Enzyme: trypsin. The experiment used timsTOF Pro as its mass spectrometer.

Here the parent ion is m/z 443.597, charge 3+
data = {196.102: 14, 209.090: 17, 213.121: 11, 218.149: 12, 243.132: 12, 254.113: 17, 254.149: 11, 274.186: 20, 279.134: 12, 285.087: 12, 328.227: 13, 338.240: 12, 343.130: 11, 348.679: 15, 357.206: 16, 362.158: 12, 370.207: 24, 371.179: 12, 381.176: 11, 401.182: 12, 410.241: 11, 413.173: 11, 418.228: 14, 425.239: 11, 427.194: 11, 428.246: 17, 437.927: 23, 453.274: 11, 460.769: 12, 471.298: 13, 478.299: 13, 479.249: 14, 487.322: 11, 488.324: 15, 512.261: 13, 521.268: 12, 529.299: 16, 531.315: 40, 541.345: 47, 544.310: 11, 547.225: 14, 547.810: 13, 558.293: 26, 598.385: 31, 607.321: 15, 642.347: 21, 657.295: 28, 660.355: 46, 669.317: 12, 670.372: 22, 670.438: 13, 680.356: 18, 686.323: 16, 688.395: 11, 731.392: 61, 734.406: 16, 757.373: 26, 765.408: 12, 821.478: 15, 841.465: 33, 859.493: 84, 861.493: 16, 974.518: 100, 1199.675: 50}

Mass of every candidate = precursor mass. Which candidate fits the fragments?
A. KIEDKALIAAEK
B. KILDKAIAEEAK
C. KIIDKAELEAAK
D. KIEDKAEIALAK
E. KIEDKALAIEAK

C, i.e. KIIDKAELEAAK. b and y ions with a match: 3 for A, 7 for B, 9 for C, 2 for D and 3 for E.

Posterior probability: 99%
Fragment ions:
m/z 218.15: y2
m/z 418.23: y4
m/z 531.32: y5
m/z 660.36: y6
m/z 731.39: y7
m/z 859.49: y8
m/z 974.52: y9
m/z 544.31: y10^2
m/z 598.39: b5
m/z 642.35: y6-18
m/z 841.47: y8-18
m/z 479.25: y9-17^2
m/z 338.24: b3-17
m/z 453.27: b4-17
m/z 547.81: b10-17^2
m/z 437.93: precursor-17^3
m/z 243.13: int(EL)